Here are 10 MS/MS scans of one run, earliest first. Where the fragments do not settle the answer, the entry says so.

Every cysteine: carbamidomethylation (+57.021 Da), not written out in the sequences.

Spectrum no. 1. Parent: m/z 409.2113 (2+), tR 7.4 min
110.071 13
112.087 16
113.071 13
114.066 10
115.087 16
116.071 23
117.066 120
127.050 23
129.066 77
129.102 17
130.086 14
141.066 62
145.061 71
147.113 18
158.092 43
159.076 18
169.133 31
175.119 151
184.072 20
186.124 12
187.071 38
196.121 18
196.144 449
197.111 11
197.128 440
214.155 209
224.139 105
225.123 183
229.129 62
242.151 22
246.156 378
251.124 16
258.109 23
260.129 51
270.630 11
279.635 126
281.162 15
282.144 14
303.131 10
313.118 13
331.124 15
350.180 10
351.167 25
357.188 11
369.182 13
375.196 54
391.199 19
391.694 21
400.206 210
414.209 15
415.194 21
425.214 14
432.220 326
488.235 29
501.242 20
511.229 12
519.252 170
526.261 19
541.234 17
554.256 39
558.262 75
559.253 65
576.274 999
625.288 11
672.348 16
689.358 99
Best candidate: QLGSGEAR (prob. 0.99)
Molecular formula: C32H56N12O13; Explained intensity: 72%; From protein: Basement membrane-specific heparan sulfate proteoglycan core protein (HSPG2, P98160); Location: 4274-4281
Fragment annotation:
- imm(R-NH3), 112.087
- GS-CO internal, 117.066
- GS-H2O internal, 127.050
- GS internal, 145.061
- y1-NH3+, 158.092
- GE-CO internal, 159.076
- y1+, 175.119
- GE internal, 187.071
- a2+, 214.155
- b2-H2O+, 224.139
- b2-NH3+, 225.123
- y2-NH3+, 229.129
- b2+, 242.151
- y2+, 246.156
- y5-H2O++, 251.124
- GEA internal, 258.109
- y5++, 260.129
- y6-H2O++, 279.635
- b3-H2O+, 281.162
- b3-NH3+, 282.144
- GSGE internal, 331.124
- y3-H2O+, 357.188
- y3+, 375.196
- parent-H2O++, 400.206
- y4-H2O+, 414.209
- y4-NH3+, 415.194
- b5-H2O+, 425.214
- y4+, 432.220
- y5-H2O+, 501.242
- y5+, 519.252
- b6-H2O+, 554.256
- y6-H2O+, 558.262
- y6-NH3+, 559.253
- y6+, 576.274
- b7-H2O+, 625.288
- y7+, 689.358

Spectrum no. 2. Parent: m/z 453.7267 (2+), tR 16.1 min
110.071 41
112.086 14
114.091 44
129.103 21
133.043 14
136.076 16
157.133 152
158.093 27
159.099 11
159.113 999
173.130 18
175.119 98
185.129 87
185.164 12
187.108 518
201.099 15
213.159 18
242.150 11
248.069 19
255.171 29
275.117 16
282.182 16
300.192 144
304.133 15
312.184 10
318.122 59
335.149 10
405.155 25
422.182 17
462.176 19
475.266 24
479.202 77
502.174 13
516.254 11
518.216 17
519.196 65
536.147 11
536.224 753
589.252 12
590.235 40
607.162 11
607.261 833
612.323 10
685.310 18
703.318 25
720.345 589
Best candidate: SVLAGGSCR (prob. 0.99)
Molecular formula: C35H63N13O13S; Explained intensity: 94%
Fragment annotation:
- imm(R-NH3), 112.086
- imm(C(cam)), 133.043
- LA-CO internal, 157.133
- y1-NH3+, 158.093
- a2+, 159.113
- y1+, 175.119
- LA internal, 185.129
- VL-CO internal, 185.164
- b2+, 187.108
- VL internal, 213.159
- LAG internal, 242.150
- SC internal, 248.069
- b3-H2O+, 282.182
- b3+, 300.192
- y6++, 304.133
- y2-NH3+, 318.122
- y2+, 335.149
- y3-NH3+, 405.155
- y3+, 422.182
- y4-NH3+, 462.176
- y4+, 479.202
- y5-H2O+, 518.216
- y5-NH3+, 519.196
- y5+, 536.224
- y6-H2O+, 589.252
- y6-NH3+, 590.235
- y6+, 607.261
- y7-NH3+, 703.318
- y7+, 720.345

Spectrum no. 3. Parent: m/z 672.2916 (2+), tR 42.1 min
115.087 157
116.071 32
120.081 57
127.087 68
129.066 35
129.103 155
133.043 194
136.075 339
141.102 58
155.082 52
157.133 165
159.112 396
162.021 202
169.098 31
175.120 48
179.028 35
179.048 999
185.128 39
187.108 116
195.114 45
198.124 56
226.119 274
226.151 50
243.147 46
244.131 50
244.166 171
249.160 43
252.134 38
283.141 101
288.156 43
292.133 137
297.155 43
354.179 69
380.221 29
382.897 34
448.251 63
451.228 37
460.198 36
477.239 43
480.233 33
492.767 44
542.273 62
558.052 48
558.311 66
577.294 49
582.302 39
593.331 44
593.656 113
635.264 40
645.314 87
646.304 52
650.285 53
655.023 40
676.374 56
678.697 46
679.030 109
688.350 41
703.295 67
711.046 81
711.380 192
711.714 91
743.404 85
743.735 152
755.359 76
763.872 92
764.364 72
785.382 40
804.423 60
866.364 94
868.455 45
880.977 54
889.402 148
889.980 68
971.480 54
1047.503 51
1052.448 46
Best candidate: SVTDKDAGDYLC (prob. 0.99)
Molecular formula: C55H86N14O23S; Explained intensity: 35%; From protein: Matrix-remodeling-associated protein 5 (MXRA5, Q9NR99); Location: 2210-2221
Fragment annotation:
- imm(C(cam)), 133.043
- imm(Y), 136.075
- a2+, 159.112
- b2-H2O+, 169.098
- y1+, 179.048
- b2+, 187.108
- b3+, 288.156
- y2+, 292.133
- b6+, 646.304
- b9+, 889.402
- b10+, 1052.448

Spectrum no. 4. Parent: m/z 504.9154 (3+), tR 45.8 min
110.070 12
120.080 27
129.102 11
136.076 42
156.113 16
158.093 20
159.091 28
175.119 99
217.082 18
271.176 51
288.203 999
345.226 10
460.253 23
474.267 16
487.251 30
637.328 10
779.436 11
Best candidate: no confident match

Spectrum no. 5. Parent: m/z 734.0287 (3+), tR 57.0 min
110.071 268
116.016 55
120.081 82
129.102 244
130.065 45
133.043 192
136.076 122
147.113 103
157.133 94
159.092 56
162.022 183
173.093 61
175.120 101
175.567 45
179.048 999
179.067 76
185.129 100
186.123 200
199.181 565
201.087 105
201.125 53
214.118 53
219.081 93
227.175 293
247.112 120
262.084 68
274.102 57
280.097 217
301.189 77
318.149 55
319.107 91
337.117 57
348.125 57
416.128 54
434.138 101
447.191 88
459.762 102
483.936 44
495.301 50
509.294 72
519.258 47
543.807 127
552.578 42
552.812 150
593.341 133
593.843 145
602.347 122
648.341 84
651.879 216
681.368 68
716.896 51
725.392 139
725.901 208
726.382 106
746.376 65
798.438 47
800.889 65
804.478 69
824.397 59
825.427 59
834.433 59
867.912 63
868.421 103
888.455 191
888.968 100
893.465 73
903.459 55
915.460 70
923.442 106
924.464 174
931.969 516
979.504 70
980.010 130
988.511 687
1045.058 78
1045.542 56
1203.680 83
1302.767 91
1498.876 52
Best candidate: LAGKPTHVNVSVVM[Oxidation]AEVDGTC (prob. 0.99)
Molecular formula: C92H154N26O32S2; Explained intensity: 39%; From protein: Isoform 1 of Immunoglobulin heavy constant alpha 1 (IGHA1, P01876-1); Location: 332-352
Fragment annotation:
- imm(H), 110.071
- imm(C(cam)), 133.043
- a2+, 157.133
- y1+, 179.048
- b2+, 185.129
- y2-H2O+, 262.084
- DGT internal, 274.102
- y2+, 280.097
- VM[Oxidation]A internal, 318.149
- y3-H2O+, 319.107
- y3+, 337.117
- M[Oxidation]AE internal, 348.125
- y4-H2O+, 434.138
- VM[Oxidation]AE internal, 447.191
- b9++, 459.762
- b10++, 509.294
- b11-H2O++, 543.807
- b11++, 552.812
- b12-H2O++, 593.341
- b12-H2O++ iso1, 593.843
- b12++, 602.347
- b13++, 651.879
- b14-NH3++, 716.896
- b14++, 725.392
- b8+, 804.478
- b16++, 825.427
- b12+, 1203.680
- b13+, 1302.767

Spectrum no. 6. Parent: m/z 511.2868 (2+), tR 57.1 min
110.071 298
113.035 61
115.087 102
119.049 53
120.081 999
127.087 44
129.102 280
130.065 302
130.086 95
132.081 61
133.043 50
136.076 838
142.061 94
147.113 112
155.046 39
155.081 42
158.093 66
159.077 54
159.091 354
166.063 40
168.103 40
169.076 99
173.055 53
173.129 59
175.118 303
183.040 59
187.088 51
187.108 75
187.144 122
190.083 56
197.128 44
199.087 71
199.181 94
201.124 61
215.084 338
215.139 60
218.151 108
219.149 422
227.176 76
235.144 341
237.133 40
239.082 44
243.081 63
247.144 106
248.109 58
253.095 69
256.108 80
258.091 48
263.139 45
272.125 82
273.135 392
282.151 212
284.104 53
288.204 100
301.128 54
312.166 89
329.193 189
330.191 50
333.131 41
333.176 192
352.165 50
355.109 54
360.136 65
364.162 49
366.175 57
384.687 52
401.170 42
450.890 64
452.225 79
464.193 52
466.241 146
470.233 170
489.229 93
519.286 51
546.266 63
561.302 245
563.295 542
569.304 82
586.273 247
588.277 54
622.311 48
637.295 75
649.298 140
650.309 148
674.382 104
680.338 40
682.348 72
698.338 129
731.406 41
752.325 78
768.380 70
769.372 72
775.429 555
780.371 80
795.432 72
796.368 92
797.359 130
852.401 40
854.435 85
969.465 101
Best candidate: FVTLSGELR (prob. 0.70)
Fragment annotation:
- imm(F), 120.081
- y1-NH3+, 158.093
- y1+, 175.118
- a2+, 219.149
- b2+, 247.144
- y2+, 288.204
- y5+, 561.302
- y6+, 674.382
- y7+, 775.429

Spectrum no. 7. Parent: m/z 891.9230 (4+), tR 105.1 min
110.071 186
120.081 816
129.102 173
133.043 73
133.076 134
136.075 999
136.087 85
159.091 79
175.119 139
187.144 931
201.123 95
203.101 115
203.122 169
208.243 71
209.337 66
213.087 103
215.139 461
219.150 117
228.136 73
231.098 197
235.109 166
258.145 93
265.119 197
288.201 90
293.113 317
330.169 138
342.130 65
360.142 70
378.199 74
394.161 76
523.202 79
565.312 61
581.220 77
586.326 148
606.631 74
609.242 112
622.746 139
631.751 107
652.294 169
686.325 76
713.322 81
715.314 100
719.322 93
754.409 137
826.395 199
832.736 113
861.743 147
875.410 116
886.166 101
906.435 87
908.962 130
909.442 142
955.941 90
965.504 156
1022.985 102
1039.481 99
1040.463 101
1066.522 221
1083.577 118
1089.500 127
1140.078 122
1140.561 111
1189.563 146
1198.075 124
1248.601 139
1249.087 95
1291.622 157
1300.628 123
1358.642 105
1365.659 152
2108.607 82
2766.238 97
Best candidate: TLYETEVFSTDFSN[Deamidated]ISAAKQEINSHVEM[Oxidation]QTK (prob. 0.65); else TLYETEVFSTDFSNISAAKQ[Deamidated]EINSHVEM[Oxidation]QTK (prob. 0.15)
These differ only in where the modification sits.
Fragment annotation (top candidate):
- imm(H), 110.071
- imm(F), 120.081
- y1-H2O+, 129.102
- imm(Y), 136.075
- a2+, 187.144
- IS internal, 201.123
- ET-CO internal, 203.101
- ET-H2O internal, 213.087
- b2+, 215.139
- IN internal, 228.136
- ET internal, 231.098
- FS internal, 235.109
- YE-CO internal, 265.119
- YE internal, 293.113
- TEV internal, 330.169
- ETE-H2O internal, 342.130
- ETE internal, 360.142
- b3+, 378.199
- YET internal, 394.161
- YETE internal, 523.202
- y5+, 652.294
- b6-H2O+, 719.322
- y16++, 908.962
- y17++, 965.504
- y18++, 1022.985
- y19++, 1066.522
- y9+, 1089.500
- y23++, 1291.622

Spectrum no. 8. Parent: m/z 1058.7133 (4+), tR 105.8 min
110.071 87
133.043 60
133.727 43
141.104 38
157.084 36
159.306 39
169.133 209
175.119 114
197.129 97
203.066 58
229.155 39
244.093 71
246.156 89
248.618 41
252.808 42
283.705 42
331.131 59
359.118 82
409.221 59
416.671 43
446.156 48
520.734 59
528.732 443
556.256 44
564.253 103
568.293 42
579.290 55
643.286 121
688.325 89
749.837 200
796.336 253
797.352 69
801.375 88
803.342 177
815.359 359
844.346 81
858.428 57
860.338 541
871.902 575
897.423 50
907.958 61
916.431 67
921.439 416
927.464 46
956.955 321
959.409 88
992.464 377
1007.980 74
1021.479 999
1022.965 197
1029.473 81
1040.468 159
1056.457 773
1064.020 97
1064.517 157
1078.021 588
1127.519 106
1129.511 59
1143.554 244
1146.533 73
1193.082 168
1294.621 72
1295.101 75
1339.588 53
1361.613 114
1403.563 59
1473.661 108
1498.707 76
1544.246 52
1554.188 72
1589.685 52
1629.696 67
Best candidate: TRVSEDN[Deamidated]ITESQHMLVAEIMVSDQDDCAPVGCSM[Oxidation]YAR (prob. 0.98)
Molecular formula: C171H275N49O66S5; Explained intensity: 78%; From protein: Pro-epidermal growth factor (EGF, P01133); Location: 809-845
Fragment annotation:
- imm(H), 110.071
- imm(C(cam)), 133.043
- PV-CO internal, 169.133
- y1+, 175.119
- PV internal, 197.129
- SD internal, 203.066
- DQ internal, 244.093
- y2+, 246.156
- DQD internal, 359.118
- y3+, 409.221
- SDQD internal, 446.156
- y9++, 528.732
- y4+, 556.256
- y10++, 564.253
- y5-CH4SO+, 579.290
- y5+, 643.286
- b6+, 688.325
- b13++, 749.837
- y7-CH4SO+, 796.336
- b7+, 803.342
- b14++, 815.359
- y7+, 860.338
- b15++, 871.902
- b8+, 916.431
- b16++, 921.439
- b17++, 956.955
- y8+, 959.409
- y9-CH4SO+, 992.464
- b18++, 1021.479
- y9+, 1056.457
- b19++, 1078.021
- y10+, 1127.519
- b10-NH3+, 1129.511
- b20++, 1143.554
- b10+, 1146.533
- b21++, 1193.082
- b12+, 1361.613
- b14+, 1629.696

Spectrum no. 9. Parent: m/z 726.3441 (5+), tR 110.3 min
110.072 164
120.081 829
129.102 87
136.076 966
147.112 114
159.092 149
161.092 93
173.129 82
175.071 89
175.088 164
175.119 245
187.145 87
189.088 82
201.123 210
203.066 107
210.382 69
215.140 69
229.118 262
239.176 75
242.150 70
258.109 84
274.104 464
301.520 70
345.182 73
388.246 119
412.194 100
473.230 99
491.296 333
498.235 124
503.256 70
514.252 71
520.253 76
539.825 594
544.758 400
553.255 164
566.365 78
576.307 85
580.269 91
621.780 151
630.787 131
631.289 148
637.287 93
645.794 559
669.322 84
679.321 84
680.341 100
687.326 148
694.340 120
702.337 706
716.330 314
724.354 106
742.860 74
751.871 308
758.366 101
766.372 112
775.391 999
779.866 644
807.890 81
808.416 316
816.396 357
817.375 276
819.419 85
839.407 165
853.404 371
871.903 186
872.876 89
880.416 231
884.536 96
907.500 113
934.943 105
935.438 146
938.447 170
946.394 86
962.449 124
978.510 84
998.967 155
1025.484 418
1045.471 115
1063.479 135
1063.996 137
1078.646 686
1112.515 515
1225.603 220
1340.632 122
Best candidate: DTDRFSSHVGGTLGQFYQEVLW[Oxidation]GSPAASDDGRR (prob. 0.40)
Fragment annotation:
- imm(H), 110.072
- imm(F), 120.081
- imm(Y), 136.076
- imm(W), 159.092
- SS internal, 175.071
- y1+, 175.119
- TL-CO internal, 187.145
- a2+, 189.088
- EV-CO internal, 201.123
- SD internal, 203.066
- TL internal, 215.140
- EV internal, 229.118
- QE internal, 258.109
- ASD internal, 274.104
- y3+, 388.246
- b15+++, 520.253
- y11++, 544.758
- b11++, 580.269
- b12-H2O++, 621.780
- b12++, 630.787
- b12++ iso1, 631.289
- y12-NH3++, 637.287
- y12++, 645.794
- b13++, 687.326
- y13++, 702.337
- y14-H2O++, 742.860
- y14++, 751.871
- y7-H2O+, 758.366
- b15++, 779.866
- y15-NH3++, 807.890
- y15++, 816.396
- b16++, 853.404
- y16-NH3++, 871.903
- y16++, 880.416
- b17++, 934.943
- b17++ iso1, 935.438
- b8+, 946.394
- b18++, 998.967
- b9+, 1045.471
- b19++, 1063.479

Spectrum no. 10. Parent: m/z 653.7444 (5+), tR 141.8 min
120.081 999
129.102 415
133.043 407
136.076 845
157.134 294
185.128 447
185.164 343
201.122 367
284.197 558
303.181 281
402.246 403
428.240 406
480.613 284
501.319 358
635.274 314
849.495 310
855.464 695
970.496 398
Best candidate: ALVLEQLTPALHSTN[Deamidated]FSCVLVDPEQVVQR (prob. 0.70); else ALVLEQ[Deamidated]LTPALHSTNFSCVLVDPEQVVQR (prob. 0.15)
From protein: Interleukin-18-binding protein (IL18BP, O95998); Location: 133-161
Fragment annotation (top candidate):
- imm(F), 120.081
- imm(C(cam)), 133.043
- a2+, 157.134
- b2+, 185.128
- b3+, 284.197
- y2+, 303.181
- y3+, 402.246
- y7++, 428.240
- y4+, 501.319
- y7+, 855.464
- y8+, 970.496

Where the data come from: Sample from Homo sapiens. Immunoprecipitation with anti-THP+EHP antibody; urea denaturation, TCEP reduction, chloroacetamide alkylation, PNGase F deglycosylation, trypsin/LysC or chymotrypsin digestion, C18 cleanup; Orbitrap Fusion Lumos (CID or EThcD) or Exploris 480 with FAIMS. Recorded for this sample: material: urine; method: Orbitrap Exploris 480, FAIMS 3 compensation voltages, 180 min gradient. Peptides were generated by digestion with trypsin. Acquired with HCD fragmentation.